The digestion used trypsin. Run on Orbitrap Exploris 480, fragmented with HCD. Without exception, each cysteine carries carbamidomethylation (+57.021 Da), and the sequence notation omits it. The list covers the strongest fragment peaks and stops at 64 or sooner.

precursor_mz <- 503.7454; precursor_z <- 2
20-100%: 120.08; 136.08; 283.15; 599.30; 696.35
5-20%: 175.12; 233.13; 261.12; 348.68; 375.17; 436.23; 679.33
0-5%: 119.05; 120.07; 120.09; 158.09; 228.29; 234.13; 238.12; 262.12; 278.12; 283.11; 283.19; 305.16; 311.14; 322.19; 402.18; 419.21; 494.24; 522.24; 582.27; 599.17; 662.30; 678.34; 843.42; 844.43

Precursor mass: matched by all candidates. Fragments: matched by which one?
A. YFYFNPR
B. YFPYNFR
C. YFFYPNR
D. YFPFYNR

It is B, YFPYNFR. How many b and y ions match? 5 for A, 8 for B, 5 for C and 6 for D.

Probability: 0.99
What each peak is: 175.12 [y1]; 322.19 [y2]; 436.23 [y3]; 599.30 [y4]; 696.35 [y5]; 348.68 [y5(2+)]; 843.42 [y6]; 311.14 [b2]; 158.09 [y1-17]; 305.16 [y2-17]; 419.21 [y3-17]; 582.27 [y4-17]; 679.33 [y5-17]; 283.15 [a2]; 233.13 [internal PY-28]; 261.12 [internal PY]; 262.12 [internal NF]; 278.12 [internal YN]; 375.17 [internal PYN]; 522.24 [internal FPYN]; 120.08 [Imm-F]; 136.08 [Imm-Y]